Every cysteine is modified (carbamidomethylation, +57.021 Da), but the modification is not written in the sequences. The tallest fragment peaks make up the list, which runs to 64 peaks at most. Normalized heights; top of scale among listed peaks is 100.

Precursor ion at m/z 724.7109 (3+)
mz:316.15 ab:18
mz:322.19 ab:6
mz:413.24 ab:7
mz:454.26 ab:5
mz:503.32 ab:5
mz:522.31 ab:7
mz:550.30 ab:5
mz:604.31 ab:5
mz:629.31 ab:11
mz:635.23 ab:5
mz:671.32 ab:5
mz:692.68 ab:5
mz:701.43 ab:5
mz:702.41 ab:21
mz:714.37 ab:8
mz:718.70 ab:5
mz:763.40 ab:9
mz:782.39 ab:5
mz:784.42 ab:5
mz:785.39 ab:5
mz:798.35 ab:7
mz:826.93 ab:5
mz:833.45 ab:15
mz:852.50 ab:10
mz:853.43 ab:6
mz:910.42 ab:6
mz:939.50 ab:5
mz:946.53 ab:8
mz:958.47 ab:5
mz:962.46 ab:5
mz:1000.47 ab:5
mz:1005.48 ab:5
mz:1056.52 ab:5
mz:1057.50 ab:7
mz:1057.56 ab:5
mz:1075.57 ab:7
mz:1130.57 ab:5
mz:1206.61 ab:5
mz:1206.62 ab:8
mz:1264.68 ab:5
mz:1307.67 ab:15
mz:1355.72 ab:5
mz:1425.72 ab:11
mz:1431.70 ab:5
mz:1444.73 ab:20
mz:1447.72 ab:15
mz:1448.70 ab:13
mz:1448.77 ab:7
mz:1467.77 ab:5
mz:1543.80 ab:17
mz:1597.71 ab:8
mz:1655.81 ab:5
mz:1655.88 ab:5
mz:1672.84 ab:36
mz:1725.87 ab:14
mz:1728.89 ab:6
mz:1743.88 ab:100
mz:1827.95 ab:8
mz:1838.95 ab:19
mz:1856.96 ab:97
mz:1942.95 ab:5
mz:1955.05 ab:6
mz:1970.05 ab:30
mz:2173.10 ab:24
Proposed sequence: SDILAEVHTMELMAQEVKK (99%)
Error: +6.6 ppm
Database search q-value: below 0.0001
Observed mass: 2171.111 Da
Order not shown by the fragments: S1-D2, A14-Q15, E16-K19
Fragment matches:
b3: 316.15
internal DILA: 413.24
y4: 503.32
b6: 629.31
y6: 702.41
precursor-H2O+++: 718.70
y13-H2O++: 763.40
y7: 833.45
y8: 946.53
y9-H2O: 1057.56
y9: 1075.57
y10: 1206.62
y11: 1307.67
y12: 1444.73
y13: 1543.80
y14-NH3: 1655.81
y14: 1672.84
y15-H2O: 1725.87
y15: 1743.88
y16-H2O: 1838.95
y16: 1856.96
y17: 1970.05

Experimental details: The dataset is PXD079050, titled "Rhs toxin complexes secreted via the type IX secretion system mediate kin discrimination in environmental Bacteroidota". This sample is of Chryseobacterium nematophagum origin. Overnight culture supernatants were filtered and proteins precipitated with TCA, then digested with trypsin by FASP. Peptides were run by nanoLC on a C18 Aurora column coupled to a timsTOF HT in DDA-PASEF mode. Sample conditions: material: culture supernatant (secreted proteins); time: overnight culture; extract: TCA precipitation. enzyme=trypsin. The data come from timsTOF HT.